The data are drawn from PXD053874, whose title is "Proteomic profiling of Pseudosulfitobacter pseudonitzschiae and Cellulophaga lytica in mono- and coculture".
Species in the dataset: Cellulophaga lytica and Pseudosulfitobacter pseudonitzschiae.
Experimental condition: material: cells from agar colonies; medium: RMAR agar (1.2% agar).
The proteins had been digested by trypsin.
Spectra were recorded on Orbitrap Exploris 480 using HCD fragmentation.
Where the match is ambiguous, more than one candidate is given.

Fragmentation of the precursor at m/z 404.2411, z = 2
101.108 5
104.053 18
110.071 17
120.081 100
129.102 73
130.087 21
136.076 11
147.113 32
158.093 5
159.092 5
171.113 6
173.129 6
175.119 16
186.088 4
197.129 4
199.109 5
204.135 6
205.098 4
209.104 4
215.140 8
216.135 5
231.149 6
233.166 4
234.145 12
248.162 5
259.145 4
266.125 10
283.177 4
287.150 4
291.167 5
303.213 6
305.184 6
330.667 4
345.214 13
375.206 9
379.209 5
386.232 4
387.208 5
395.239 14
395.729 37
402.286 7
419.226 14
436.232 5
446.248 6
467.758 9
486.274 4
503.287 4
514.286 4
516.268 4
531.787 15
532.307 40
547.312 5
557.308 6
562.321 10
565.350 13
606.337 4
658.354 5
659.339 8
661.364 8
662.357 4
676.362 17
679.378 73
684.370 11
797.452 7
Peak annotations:
120.081,Imm-F
679.378,y6
129.102,y1-H2O
532.307,y5
395.729,prec-NH3^2
147.113,y1
130.087,y1-NH3
395.239,prec-H2O^2
419.226,y4
234.145,y2
375.206,int FLN
661.364,b6
305.184,y3
557.308,b5-NH3
216.135,y2-H2O
158.093,int NA-CO
101.108,a1
259.145,b2-NH3
662.357,y6-NH3
186.088,int NA
486.274,b4-NH3
Possible identities:
1. KFLNASK (confidence 0.99)
Modified residues: none | Theoretical neutral mass: 806.4650 Da | Matched intensity: 60% | Organism: Cellulophaga lytica | Precursor neutral mass: 806.468 Da | Order taken from the database: none